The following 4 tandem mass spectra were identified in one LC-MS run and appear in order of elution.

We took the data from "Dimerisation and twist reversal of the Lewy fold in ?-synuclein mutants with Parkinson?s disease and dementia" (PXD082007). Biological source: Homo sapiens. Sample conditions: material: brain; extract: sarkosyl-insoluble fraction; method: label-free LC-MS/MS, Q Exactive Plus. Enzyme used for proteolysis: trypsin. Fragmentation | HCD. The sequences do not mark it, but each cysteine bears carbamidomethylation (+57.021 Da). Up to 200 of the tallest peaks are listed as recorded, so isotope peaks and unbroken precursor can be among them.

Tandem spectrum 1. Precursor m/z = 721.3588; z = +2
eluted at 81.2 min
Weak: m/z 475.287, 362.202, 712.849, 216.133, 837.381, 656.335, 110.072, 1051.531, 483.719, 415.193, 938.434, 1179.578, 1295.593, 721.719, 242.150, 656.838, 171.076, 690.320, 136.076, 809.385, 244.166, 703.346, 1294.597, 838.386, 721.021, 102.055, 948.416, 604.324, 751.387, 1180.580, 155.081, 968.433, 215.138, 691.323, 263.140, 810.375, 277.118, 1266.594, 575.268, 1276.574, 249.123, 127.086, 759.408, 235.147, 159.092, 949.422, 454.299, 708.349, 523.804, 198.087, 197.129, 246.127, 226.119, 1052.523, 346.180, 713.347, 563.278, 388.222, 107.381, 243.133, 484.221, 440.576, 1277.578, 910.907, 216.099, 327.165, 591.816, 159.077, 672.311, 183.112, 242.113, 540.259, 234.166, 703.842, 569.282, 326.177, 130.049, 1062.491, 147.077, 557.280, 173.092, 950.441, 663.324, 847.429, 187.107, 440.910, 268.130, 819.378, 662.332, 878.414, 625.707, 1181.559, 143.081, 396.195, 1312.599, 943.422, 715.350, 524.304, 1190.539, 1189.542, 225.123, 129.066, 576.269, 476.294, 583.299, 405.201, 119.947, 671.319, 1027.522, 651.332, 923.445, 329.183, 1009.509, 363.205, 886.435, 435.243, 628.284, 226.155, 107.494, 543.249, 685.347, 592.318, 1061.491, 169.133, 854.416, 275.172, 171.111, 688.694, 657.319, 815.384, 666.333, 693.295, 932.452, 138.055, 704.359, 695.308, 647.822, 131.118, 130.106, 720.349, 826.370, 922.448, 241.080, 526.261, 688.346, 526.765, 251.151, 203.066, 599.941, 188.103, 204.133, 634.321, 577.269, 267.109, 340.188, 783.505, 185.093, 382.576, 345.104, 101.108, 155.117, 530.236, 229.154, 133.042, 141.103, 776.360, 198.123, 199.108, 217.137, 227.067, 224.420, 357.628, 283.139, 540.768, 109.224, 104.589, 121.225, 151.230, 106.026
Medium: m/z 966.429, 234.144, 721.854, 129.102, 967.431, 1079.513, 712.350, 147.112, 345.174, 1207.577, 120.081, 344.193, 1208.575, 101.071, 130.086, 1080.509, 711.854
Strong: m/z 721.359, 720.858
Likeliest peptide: EERQFFEIQSK picked at isotope +1
Estimated probability: 99%
PTMs: none; Species: Homo sapiens
Assignments:
p++ 13C	721.359
p++	720.858
b7+	966.429
y2+	234.144
p++ 13C2	721.854
y1-H2O+	129.102
b7+ 13C	967.431
b8+	1079.513
p-NH3++	712.350
y1+	147.112
y3-NH3+	345.174
b9+	1207.577
imm F	120.081
y3-H2O+	344.193
b9+ 13C	1208.575
imm Q	101.071
y1-NH3+	130.086
b8+ 13C	1080.509
p-H2O++	711.854
y4+	475.287
y3+	362.202
p-NH3++ 13C	712.849
y2-H2O+	216.133
b6+	837.381
y10++	656.335
b7++	483.719
b3+	415.193
a7+	938.434
a9+	1179.578
b10+ 13C	1295.593
int(IQ)	242.150
y10++ 13C	656.838
b5+	690.320
b10+	1294.597
b6+ 13C	838.386
a1+	102.055
b7-H2O+	948.416
y5+	604.324
y6+	751.387
a9+ 13C	1180.580
b7+ 13C2	968.433
int(EI-CO)	215.138
b5+ 13C	691.323
int(FE)	277.118
b10-H2O+	1276.574
int(FE-CO)	249.123
y2+ 13C	235.147
b7-H2O+ 13C	949.422
int(QS-H2O)	198.087
y3-NH3+ 13C	346.180
p-NH3++ 13C2	713.347
int(EI)	243.133
b7++ 13C	484.221
b10-H2O+ 13C	1277.578
int(QS)	216.099
y9++	591.816
b5-H2O+	672.311
b8++	540.259
b8-NH3+	1062.491
b6-H2O+	819.378
b9-NH3+	1190.539
int(EI-H2O)	225.123
y4+ 13C	476.294
y9-NH3++	583.299
int(IQS)	329.183
y8-NH3+	1009.509
y3+ 13C	363.205
b4+	543.249
y9++ 13C	592.318
b8-H2O+	1061.491
y10-NH3++	647.822
y1-H2O+ 13C	130.106
b2-H2O+	241.080
int(QS-CO)	188.103
imm K	101.108
y2-H2O+ 13C	217.137

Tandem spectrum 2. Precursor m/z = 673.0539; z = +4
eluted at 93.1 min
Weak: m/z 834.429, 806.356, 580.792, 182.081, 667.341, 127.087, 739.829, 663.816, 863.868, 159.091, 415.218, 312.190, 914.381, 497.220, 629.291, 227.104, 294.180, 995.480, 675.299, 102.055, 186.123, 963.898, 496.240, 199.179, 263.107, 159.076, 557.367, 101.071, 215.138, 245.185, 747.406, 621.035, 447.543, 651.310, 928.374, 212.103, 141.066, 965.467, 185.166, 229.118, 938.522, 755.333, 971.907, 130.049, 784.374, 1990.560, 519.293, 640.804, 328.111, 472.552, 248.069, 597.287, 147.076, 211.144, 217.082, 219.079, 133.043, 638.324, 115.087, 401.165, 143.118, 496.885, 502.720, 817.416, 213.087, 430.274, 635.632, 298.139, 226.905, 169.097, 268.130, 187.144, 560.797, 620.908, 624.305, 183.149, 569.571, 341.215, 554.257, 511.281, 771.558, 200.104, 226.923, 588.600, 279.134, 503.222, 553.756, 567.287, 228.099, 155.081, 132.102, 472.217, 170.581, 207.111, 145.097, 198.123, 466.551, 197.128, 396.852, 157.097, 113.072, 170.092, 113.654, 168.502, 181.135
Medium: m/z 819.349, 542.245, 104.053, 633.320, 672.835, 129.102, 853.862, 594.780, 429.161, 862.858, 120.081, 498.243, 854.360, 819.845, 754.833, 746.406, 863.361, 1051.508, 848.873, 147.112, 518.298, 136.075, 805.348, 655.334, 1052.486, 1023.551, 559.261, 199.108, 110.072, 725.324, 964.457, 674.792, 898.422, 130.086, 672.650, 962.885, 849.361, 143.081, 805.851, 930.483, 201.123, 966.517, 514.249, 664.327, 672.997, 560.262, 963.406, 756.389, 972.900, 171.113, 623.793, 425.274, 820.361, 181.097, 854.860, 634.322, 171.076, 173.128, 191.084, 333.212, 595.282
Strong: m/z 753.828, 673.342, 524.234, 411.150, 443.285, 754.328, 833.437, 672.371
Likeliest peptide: GRSGGSEGRCLACTGMSMSLDGQSVK picked at isotope +1
Estimated probability: 99%
PTMs: only the fixed ones; Species: Homo sapiens
Assignments:
b15++	753.828
b15++ 13C	754.328
y8+	833.437
b16++	819.349
imm M	104.053
y6+	633.320
y1-H2O+	129.102
b17-H2O++	853.862
b12++	594.780
b17++	862.858
b17-H2O++ 13C	854.360
b16++ 13C	819.845
b15++ 13C2	754.833
y7+	746.406
b17++ 13C	863.361
y10+	1051.508
y1+	147.112
y5+	518.298
b11++	559.261
b14++	725.324
b13++	674.792
y1-NH3+	130.086
b19-H2O++	962.885
b17-H2O++ 13C2	854.860
y6+ 13C	634.322
y3+	333.212
b12++ 13C	595.282
b17++ 13C2	863.868
y17-NH3++	914.381
b13++ 13C	675.299
imm E	102.055
imm Q	101.071
y7+ 13C	747.406
b18++	928.374
b15++ 13C3	755.333
b19++	971.907
imm C(cam)	133.043
b10++	502.720
b10++ 13C	503.222
b12+++	396.852

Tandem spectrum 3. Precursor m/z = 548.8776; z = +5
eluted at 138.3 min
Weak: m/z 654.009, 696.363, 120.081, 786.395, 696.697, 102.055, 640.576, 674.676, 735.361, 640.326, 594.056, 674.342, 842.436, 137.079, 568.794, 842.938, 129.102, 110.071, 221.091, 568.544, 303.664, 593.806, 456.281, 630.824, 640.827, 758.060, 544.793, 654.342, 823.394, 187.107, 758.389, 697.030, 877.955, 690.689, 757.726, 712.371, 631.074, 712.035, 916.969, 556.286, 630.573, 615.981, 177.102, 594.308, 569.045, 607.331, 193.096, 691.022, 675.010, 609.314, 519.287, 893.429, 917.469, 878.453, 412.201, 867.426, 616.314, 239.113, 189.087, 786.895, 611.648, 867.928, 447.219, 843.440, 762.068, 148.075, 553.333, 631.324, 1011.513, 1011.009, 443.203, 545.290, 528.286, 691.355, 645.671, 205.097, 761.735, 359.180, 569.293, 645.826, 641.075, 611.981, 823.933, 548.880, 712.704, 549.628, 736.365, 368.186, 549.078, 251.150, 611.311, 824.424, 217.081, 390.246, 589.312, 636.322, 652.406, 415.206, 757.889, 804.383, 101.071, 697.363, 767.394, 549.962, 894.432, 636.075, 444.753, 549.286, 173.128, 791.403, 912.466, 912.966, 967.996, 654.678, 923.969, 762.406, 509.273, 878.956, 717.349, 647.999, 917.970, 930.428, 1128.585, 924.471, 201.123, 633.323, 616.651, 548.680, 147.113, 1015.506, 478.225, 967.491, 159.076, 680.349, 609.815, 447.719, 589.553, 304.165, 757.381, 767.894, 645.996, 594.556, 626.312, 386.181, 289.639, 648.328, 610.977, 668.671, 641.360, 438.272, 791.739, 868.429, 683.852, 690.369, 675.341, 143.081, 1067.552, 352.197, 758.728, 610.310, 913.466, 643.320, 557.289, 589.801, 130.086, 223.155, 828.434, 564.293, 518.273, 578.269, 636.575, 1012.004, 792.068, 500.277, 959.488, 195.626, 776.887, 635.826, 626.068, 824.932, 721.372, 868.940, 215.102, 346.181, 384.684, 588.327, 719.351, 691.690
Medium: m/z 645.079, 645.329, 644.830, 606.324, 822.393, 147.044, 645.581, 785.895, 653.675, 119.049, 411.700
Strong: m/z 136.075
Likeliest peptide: YGFTHLSTGELLREELASESERSK picked at isotope +1
Estimated probability: 99%
PTMs: none; Species: Homo sapiens
Assignments:
imm Y	136.075
y17+++	645.329
y5+	606.324
y7+	822.393
y7++	411.700
imm F	120.081
imm E	102.055
y18+++ 13C	674.676
y6+	735.361
y18+++	674.342
imm Y 13C	137.079
y1-H2O+	129.102
imm H	110.071
b2+	221.091
y5++	303.664
y20+++ 13C	758.060
y7+ 13C	823.394
y20+++ 13C2	758.389
y20+++	757.726
y19+++ 13C	712.371
y19+++	712.035
y16++	916.969
int(GF-CO)	177.102
y5+ 13C	607.331
a2+	193.096
y18+++ 13C2	675.010
y4+	519.287
y8+	893.429
y16++ 13C	917.469
y7++ 13C	412.201
b15++	867.426
int(TH)	239.113
int(ST)	189.087
y16+++	611.648
b15++ 13C	867.928
y8++	447.219
y18++ 13C	1011.513
y18++	1011.009
int(GFTH)	443.203
a6+	691.355
int(GF)	205.097
y6-H2O++	359.180
y16+++ 13C	611.981
y14++	823.933
p^5 13C	548.880
y19+++ 13C2	712.704
y6+ 13C	736.365
y6++	368.186
p^5 13C2	549.078
int(HL)	251.150
int(SE)	217.081
y3+	390.246
y7-H2O+	804.383
y13++	767.394
y8+ 13C	894.432
int(LS-CO)	173.128
y21+++	791.403
y17++ 13C	967.996
b16++	923.969
y6-H2O+	717.349
y16++ 13C2	917.970
b16++ 13C	924.471
int(LS)	201.123
p^5	548.680
y1+	147.113
y17++	967.491
int(TG)	159.076
y8++ 13C	447.719
y5++ 13C	304.165
y13++ 13C	767.894
int(FTH)	386.181
y21+++ 13C	791.739
b15++ 13C2	868.429
y18+++ 13C3	675.341
y19++	1067.552
int(THL)	352.197
y20+++ 13C3	758.728
y1-NH3+	130.086
int(HL-CO)	223.155
y21+++ 13C2	792.068
b17++	959.488
y3++	195.626
b6+	719.351

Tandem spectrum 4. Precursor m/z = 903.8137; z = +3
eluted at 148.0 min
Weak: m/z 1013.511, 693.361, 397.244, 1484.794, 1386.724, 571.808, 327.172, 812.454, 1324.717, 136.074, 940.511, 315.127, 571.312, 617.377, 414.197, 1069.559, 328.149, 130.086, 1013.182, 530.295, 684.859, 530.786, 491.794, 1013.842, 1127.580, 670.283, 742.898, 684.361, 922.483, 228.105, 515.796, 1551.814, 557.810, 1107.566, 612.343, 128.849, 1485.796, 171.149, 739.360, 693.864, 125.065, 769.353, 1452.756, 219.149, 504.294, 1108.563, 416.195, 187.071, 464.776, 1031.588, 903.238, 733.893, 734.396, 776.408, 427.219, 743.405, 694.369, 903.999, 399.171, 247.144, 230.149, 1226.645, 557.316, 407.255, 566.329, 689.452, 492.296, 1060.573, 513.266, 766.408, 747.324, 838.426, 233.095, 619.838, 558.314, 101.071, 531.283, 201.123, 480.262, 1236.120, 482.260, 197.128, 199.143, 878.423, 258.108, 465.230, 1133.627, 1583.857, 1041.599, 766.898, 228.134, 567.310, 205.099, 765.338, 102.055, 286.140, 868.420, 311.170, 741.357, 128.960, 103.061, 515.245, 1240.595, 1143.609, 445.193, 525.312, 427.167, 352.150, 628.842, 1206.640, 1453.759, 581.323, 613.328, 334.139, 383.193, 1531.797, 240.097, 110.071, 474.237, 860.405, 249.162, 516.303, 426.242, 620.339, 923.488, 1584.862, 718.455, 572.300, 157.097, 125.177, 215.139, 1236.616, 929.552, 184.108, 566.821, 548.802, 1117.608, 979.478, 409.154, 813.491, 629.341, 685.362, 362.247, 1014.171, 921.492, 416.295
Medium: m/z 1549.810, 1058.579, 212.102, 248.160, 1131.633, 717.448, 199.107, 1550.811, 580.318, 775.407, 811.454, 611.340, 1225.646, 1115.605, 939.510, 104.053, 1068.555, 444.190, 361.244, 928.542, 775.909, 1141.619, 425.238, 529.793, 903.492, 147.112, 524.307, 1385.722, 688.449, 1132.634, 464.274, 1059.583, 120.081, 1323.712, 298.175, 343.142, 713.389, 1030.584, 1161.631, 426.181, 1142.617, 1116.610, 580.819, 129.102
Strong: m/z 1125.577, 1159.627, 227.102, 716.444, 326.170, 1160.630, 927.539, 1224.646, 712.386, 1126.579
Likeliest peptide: FSIRLVPNMTPEVVGEQVTSYLTK picked at isotope +1
Estimated probability: 99%
PTMs: none; Species: Homo sapiens
Assignments:
y10+	1125.577
b10+	1159.627
int(PE)	227.102
b6+	716.444
int(PEV)	326.170
b10+ 13C	1160.630
b8+	927.539
y11+	1224.646
y6+	712.386
y10+ 13C	1126.579
y14+	1549.810
b9+	1058.579
int(PN)	212.102
y2+	248.160
a10+	1131.633
b6+ 13C	717.448
int(TP)	199.107
y14+ 13C	1550.811
b10++	580.318
y14++	775.407
y7+	811.454
y5+	611.340
y11+ 13C	1225.646
y8+	939.510
imm M	104.053
y9+	1068.555
int(PNMT)	444.190
y3+	361.244
b8+ 13C	928.542
y14++ 13C	775.909
b10-H2O+	1141.619
int(PEVV)	425.238
b9++	529.793
y1+	147.112
y4+	524.307
b12+	1385.722
a6+	688.449
a10+ 13C	1132.634
b8++	464.274
b9+ 13C	1059.583
imm F	120.081
y12+	1323.712
int(PNM)	343.142
y6+ 13C	713.389
a9+	1030.584
b10+ 13C2	1161.631
b10-H2O+ 13C	1142.617
b10++ 13C	580.819
y1-H2O+	129.102
b12++	693.361
b13+	1484.794
b12+ 13C	1386.724
b10-NH3++	571.808
int(PEV) 13C	327.172
y7+ 13C	812.454
y12+ 13C	1324.717
imm Y	136.074
y8+ 13C	940.511
int(GEQ)	315.127
b10-H2O++	571.312
b5+	617.377
int(VGEQ)	414.197
y9+ 13C	1069.559
int(TPE)	328.149
y1-NH3+	130.086
b9++ 13C	530.295
b12-H2O++ 13C	684.859
y10+ 13C2	1127.580
int(PNMTPE)	670.283
b13++	742.898
b12-H2O++	684.361
y8-NH3+	922.483
int(PE) 13C	228.105
y14+ 13C2	1551.814
y10-H2O+	1107.566
y5+ 13C	612.343
b13+ 13C	1485.796
int(VV-CO)	171.149
b12++ 13C	693.864
y13+	1452.756
b4+	504.294
y10-H2O+ 13C	1108.563
int(GE)	187.071
b8++ 13C	464.776
a9+ 13C	1031.588
b13-H2O++	733.893
b13-H2O++ 13C	734.396
y14++ 13C2	776.408
int(TPEV)	427.219
b13++ 13C	743.405
b12++ 13C2	694.369
y2-H2O+	230.149
y11+ 13C2	1226.645
b7++	407.255
a6+ 13C	689.452
y14-H2O++	766.408
int(MT)	233.095
b11-H2O++	619.838
imm Q	101.071
int(SI)	201.123
int(PEVVG)	482.260
int(VP)	197.128
int(VV)	199.143
int(EQ)	258.108
b14+	1583.857
y14-NH3++	766.898
int(QV)	228.134
int(MT-CO)	205.099
imm E	102.055
int(VGE)	286.140
int(VPN)	311.170
int(PNMT) 13C	445.193
y4+ 13C	525.312
int(TSY)	352.150
b11++	628.842
y11-H2O+	1206.640
y13+ 13C	1453.759
b10++ 13C2	581.323
int(TSY-H2O)	334.139
y14-H2O+	1531.797
int(EQ-H2O)	240.097
y2+ 13C	249.162
int(PEVV) 13C	426.242
b11-H2O++ 13C	620.339
y8-NH3+ 13C	923.488
b14+ 13C	1584.862
b6+ 13C2	718.455
int(VG)	157.097
int(LT)	215.139
b8+ 13C2	929.552
int(PN-CO)	184.108
b7+	813.491
b11++ 13C	629.341
b12-H2O++ 13C2	685.362
y3+ 13C	362.247